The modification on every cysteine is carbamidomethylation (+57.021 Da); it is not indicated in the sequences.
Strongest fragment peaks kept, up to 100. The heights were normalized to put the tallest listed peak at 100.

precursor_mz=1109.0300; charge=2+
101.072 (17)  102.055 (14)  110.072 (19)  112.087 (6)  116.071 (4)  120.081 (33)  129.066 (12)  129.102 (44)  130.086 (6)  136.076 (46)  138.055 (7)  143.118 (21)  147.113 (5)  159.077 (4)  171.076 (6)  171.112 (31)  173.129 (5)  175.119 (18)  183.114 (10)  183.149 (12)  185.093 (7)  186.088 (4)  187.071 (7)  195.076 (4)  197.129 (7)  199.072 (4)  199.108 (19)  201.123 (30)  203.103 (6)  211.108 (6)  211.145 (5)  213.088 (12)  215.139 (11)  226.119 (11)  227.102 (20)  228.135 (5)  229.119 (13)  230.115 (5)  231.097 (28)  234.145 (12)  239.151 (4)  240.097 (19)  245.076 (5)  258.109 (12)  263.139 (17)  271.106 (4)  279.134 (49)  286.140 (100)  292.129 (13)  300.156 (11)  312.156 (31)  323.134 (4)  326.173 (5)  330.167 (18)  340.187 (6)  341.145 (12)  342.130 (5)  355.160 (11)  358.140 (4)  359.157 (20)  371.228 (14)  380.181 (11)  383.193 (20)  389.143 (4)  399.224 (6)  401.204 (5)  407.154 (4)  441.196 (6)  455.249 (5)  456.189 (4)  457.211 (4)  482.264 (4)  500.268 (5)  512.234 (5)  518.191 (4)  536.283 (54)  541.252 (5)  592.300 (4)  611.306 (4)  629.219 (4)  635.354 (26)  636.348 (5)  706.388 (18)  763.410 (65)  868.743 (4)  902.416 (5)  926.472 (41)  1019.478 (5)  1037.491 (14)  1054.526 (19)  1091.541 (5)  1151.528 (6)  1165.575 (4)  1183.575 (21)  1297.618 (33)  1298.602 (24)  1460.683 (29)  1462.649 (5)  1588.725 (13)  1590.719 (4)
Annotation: 279.13 (y2 +PY) | 380.18 (y3 +T) | 536.28 (y4 +R) | 635.35 (y5 +V) | 706.39 (y6 +A) | 763.41 (y7 +G) | 926.47 (y8 +Y) | 1054.53 (y9 +Q) | 1183.58 (y10 +E) | 1297.62 (y11 +N) | 1460.68 (y12 +Y) | 171.11 (b2 +VA) | 286.14 (b3 +D) | 399.22 (b4 +L) | 500.27 (b5 +T) | 482.26 (b5-H2O) | 611.31 (b6-H2O) | 143.12 (a2) | 371.23 (a4) | 129.07 (int GA) | 159.08 (int AD-CO) | 187.07 (int AD) | 197.13 (int LT-H2O) | 199.11 (int TP) | 201.12 (int DL-CO) | 203.10 (int TE-CO) | 213.09 (int TE-H2O) | 215.14 (int LT) | 228.14 (int GAV) | 229.12 (int DL) | 230.12 (int EQ-CO) | 231.10 (int TE) | 240.10 (int EQ-H2O) | 258.11 (int EQ) | 292.13 (int QY) | 300.16 (int ADL) | 312.16 (int DLT-H2O) | 330.17 (int DLT) | 341.15 (int TEQ-H2O) | 359.16 (int TEQ) | 389.14 (int YNE-H2O) | 401.20 (int ADLT) | 407.15 (int YNE) | 101.07 (immonium Q) | 102.06 (immonium E) | 112.09 (immonium R-NH3) | 136.08 (immonium Y)
Best match: VADLTEQYNEQYGAVRTPY
How sure: 99%
Theoretical neutral mass: 2216.0386 Da; Error: +3.1 ppm; Bond coverage: 15 of 18; Taxon: Homo sapiens; Observed mass: 2216.045 Da

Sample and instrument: Sample origin: Homo sapiens. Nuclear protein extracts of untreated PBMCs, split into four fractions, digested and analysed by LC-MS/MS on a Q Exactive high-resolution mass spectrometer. Experimental condition: material: peripheral blood mononuclear cells; treatment: untreated control; extract: nuclear proteins; method: Q Exactive LC-MS/MS. How were the ions fragmented? By HCD.